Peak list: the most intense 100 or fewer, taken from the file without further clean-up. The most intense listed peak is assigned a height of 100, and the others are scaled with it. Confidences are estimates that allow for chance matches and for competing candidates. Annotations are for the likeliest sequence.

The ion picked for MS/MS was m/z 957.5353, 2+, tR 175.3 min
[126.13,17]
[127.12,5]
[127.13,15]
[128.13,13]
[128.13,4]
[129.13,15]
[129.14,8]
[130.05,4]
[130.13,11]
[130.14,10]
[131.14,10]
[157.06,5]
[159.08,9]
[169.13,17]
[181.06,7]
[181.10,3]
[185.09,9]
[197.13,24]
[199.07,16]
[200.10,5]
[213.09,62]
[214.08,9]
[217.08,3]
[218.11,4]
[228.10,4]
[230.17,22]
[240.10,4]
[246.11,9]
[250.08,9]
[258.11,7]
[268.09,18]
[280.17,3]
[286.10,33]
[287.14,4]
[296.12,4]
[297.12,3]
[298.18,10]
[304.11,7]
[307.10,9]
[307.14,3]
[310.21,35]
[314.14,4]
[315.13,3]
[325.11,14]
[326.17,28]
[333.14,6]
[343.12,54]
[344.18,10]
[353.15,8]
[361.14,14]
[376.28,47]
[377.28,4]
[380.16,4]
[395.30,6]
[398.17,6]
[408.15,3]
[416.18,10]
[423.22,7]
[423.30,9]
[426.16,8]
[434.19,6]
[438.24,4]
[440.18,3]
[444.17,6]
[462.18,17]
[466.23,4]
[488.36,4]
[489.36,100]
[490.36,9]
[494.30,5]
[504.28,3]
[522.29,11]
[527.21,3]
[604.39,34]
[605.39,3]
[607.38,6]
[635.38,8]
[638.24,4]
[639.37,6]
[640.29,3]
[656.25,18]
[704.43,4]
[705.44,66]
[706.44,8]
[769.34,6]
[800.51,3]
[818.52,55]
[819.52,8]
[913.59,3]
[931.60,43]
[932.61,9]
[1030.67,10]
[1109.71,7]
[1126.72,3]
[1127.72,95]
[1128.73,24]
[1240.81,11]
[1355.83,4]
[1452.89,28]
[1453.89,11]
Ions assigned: y1 +K[+229.1629] at 376.28; y2 +L at 489.36; y3 +D at 604.39; y4 +T at 705.44; y5 +L at 818.52; y6 +L at 931.60; y7 +V at 1030.67; y8 +P at 1127.72; y9 +L at 1240.81; y10 +D at 1355.83; y11 +P at 1452.89; b2 +[+42.0106]-SS at 217.08; b3 +S at 304.11; b4 +G at 361.14; b5 +T at 462.18; y5-H2O at 800.51; y6-H2O at 913.59; y8-H2O at 1109.71; b2-H2O at 199.07; b3-H2O at 286.10; b4-H2O at 343.12; b5-H2O at 444.17; b7-H2O at 656.25; b8-H2O at 769.34; a4 at 333.14; a5 at 434.19; int(GT) at 159.08; int(PV-CO) at 169.13; int(PD-CO) at 185.09; int(PV) at 197.13; int(PD) at 213.09; int(SGT-H2O) at 228.10; int(SGT) at 246.11; int(TPD-H2O) at 296.12; int(LPV) at 310.21; int(TPD) at 314.14; int(PDL) at 326.17; int(PDLP) at 423.22; int(LPVL) at 423.30; int(PDLPV) at 522.29; int(PDLPVL) at 635.38; int(PVLLTD) at 639.37; whole tag at 230.17; tag reporter at 126.13; tag reporter at 127.12; tag reporter at 127.13; tag reporter at 128.13; tag reporter at 128.13; tag reporter at 129.13; tag reporter at 129.14; tag reporter at 130.13; tag reporter at 130.14; tag reporter at 131.14; y1 M+1 at 377.28; y2 M+1 at 490.36; y3 M+1 at 605.39; y4 M+1 at 706.44; y5 M+1 at 819.52; y6 M+1 at 932.61; y8 M+1 at 1128.73; y11 M+1 at 1453.89
Potential peptides:
1) [+42.0106]-SSSGTPDLPVLLTDLK[+229.1629] - 99%
Modified residues: acetylation on the N-terminus and a TMT 6/10/11-plex tag on K16
Formula: C82[13C]4H145N18[15N]O29
Intensity explained: 84%
Cleavages seen: 14 of 15
From protein: Aldehyde dehydrogenase 1A1 (ALDH1A1, P00352)
Residues: 2-17
Measured neutral mass: 1913.056 Da
Stretches of unproven order: S1-S2

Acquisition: The biological material was derived from Homo sapiens. Conditions of this sample: material: lung tissue; clinical group: never-smoker lung adenocarcinoma without EGFR or ALK alteration; extract: tryptic peptides, high-pH reversed-phase fraction, global proteome; fraction: 10. Digestion of the proteins employed trypsin. Note that the data were acquired on Q Exactive with HCD fragmentation.